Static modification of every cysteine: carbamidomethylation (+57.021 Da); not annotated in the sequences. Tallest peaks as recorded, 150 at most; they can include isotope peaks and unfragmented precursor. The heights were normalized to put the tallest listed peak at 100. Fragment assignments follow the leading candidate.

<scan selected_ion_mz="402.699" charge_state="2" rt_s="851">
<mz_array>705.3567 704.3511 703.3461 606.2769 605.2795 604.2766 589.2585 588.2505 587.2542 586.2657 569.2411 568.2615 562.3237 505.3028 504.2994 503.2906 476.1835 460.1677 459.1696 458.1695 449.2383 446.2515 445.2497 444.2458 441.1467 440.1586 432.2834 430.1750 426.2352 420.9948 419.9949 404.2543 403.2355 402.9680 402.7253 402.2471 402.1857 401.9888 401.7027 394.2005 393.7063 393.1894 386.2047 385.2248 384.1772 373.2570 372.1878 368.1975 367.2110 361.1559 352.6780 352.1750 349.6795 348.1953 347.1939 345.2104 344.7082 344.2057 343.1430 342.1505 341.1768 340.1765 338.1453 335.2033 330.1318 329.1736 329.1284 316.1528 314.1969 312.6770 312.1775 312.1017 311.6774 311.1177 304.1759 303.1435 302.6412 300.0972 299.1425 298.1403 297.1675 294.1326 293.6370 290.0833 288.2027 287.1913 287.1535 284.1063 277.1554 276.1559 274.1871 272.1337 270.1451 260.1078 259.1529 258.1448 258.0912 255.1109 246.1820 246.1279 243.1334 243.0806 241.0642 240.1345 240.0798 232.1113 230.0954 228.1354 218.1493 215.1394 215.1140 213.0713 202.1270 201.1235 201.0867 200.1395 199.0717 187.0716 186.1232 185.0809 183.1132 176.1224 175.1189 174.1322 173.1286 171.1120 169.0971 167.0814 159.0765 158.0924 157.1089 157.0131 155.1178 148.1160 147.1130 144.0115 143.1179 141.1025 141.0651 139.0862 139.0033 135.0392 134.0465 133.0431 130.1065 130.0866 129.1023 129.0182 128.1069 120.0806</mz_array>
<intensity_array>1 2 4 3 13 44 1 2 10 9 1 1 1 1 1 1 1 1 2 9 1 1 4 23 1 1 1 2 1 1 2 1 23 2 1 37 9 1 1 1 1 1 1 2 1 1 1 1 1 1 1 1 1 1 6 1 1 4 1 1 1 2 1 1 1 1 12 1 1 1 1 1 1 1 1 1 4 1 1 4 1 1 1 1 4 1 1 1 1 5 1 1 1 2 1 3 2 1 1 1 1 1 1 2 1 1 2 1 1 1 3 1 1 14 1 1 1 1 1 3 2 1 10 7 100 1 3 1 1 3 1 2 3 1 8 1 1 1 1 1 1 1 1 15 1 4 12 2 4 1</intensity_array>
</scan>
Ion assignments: {"147.1130": "y1 +K", "276.1559": "y2 +E", "347.1939": "y3 +A", "444.2458": "y4 +P", "604.2766": "y5 +C", "302.6412": "y5(2+)", "703.3461": "y6 +V", "352.1750": "y6(2+)", "201.1235": "b2 +TV", "361.1559": "b3 +C", "129.1023": "y1-18", "130.0866": "y1-17", "258.1448": "y2-18", "426.2352": "y4-18", "586.2657": "y5-18", "587.2542": "y5-17", "293.6370": "y5-18(2+)", "183.1132": "b2-18", "343.1430": "b3-18", "173.1286": "a2", "141.1025": "int(PA-28)", "169.0971": "int(PA)", "201.0867": "int(AE)", "230.0954": "int(CP-28)", "232.1113": "int(VC-28)", "258.0912": "int(CP)", "260.1078": "int(VC)", "298.1403": "int(PAE)", "329.1284": "int(CPA)", "458.1695": "int(CPAE)", "133.0431": "C(cam) immonium", "130.1065": "y1-18+i", "134.0465": "C(cam) immonium+i", "148.1160": "y1+i", "174.1322": "a2+i", "202.1270": "b2+i", "299.1425": "int(PAE)+i", "303.1435": "y5(2+)+i", "330.1318": "int(CPA)+i", "348.1953": "y3+i", "352.6780": "y6(2+)+i", "445.2497": "y4+i", "446.2515": "y4+2i", "459.1696": "int(CPAE)+i", "605.2795": "y5+i", "704.3511": "y6+i", "705.3567": "y6+2i"}
Proposed sequence: TVCPAEK - 0.99
Molecular formula: C33H57N9O12S
Share of listed intensity explained: 66%
Bond coverage: 6 of 6
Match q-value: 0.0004
From protein: Complement component 6, duplicate 2 (LOC127370008, A0A8C4NZE6)
Organism: Dicentrarchus labrax

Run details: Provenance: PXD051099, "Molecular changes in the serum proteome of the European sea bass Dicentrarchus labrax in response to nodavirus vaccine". The sample was sourced from Dicentrarchus labrax. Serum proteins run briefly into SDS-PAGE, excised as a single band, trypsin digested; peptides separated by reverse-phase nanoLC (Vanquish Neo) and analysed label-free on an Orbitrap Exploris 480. Recorded for this sample: material: blood serum. Digestion was done with trypsin. What were the spectra measured on? Orbitrap Exploris 480.